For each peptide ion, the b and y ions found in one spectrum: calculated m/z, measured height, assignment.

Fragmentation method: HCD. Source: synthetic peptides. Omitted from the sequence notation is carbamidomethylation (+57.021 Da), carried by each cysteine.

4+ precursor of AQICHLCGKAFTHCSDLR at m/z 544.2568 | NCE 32
288.203[999](y2) 200.103[497](b2) 658.975[491](y16+++)
621.280[438](y15+++) 650.293[287](y5) 522.250[281](y13+++)
567.936[263](y14+++) 726.330[200](y12++) 782.872[170](y13++)
851.401[129](y14++) 646.314[128](y11++) 787.352[106](y6)
490.262[96](y4) 175.119[94](y1) 394.179[84](y6++)
518.237[65](y8++) 553.756[62](y9++) 888.399[50](y7)
444.703[45](y7++) 313.187[36](b3) 1035.468[33](y8)
610.277[31](b5) 562.255[29](b14+++) 931.416[28](y15++)
701.661[27](y17+++) 484.555[25](y12+++) 1106.505[23](y9)
723.361[22](b6) 617.803[22](y10++) 403.230[22](y3)
325.650[19](y5++) 762.864[18](b13++) 629.608[15](b16+++)
431.212[14](y11+++) 883.391[9](b7)

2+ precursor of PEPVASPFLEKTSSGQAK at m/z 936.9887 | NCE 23
823.941[999](y16++) 1292.684[147](y12) 581.293[105](b6)
1379.717[87](y13) 494.261[85](b5) 227.103[54](b2)
1450.754[50](y14) 863.936[42](b17++) 888.462[38](y17++)
423.224[37](b4) 806.437[23](y8) 1067.541[21](b10)
828.417[16](b16++) 218.150[10](y2)

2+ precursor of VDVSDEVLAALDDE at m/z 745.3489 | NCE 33
148.060[999](y1) 263.087[795](y2) 645.273[477](b6)
491.198[306](y4) 215.103[283](b2) 378.114[274](y3)
744.341[245](b7) 562.235[212](y5) 314.171[156](b3)
928.462[153](b9) 516.230[110](b5) 857.425[108](b8)

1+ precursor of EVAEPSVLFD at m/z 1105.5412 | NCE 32
677.350[999](y6) 429.198[544](b4) 300.155[335](b3)
281.113[302](y2) 712.351[254](b7) 229.118[234](b2)
613.283[208](b6) 825.435[163](b8) 394.197[124](y3)